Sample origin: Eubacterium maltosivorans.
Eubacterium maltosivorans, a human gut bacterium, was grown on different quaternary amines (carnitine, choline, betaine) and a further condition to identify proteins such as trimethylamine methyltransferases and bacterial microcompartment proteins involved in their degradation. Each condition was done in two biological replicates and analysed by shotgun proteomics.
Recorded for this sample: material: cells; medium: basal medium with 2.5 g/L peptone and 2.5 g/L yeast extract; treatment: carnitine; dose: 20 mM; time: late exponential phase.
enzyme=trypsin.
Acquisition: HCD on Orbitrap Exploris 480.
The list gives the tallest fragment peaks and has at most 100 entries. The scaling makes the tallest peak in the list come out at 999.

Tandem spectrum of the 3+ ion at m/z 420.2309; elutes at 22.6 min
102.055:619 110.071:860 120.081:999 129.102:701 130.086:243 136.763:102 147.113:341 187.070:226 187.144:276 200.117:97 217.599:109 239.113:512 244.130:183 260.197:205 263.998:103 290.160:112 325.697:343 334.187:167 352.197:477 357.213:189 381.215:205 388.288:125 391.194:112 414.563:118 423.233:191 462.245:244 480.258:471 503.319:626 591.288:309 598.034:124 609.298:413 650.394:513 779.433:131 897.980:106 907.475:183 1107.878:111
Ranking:
1. HTIAGEFDKIK (0.99)
Modifications: none
Molecular formula: C57H91N15O17
Monoisotopic mass: 1257.6717 Da
Cleavages seen: 9 of 10
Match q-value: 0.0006
Source protein: Uncharacterized protein (CPZ25_004985, A0A2A5TG40)
Order not fixed by the main ion series: H1-T2
Labelled peaks:
  147.113 y1
  260.197 y2
  388.288 y3
  503.319 y4
  650.394 y5
  325.697 y5(2+)
  779.433 y6
  907.475 y8
  239.113 b2
  352.197 b3
  423.233 b4
  480.258 b5
  609.298 b6
  129.102 y1-H2O
  130.086 y1-NH3
  381.215 y6-H2O(2+)
  334.187 b3-H2O
  462.245 b5-H2O
  591.288 b6-H2O
  187.070 internal-GE
  244.130 internal-DK
  357.213 internal-DKI
  391.194 internal-FDK
  102.055 imm(E)
  110.071 imm(H)
  120.081 imm(F)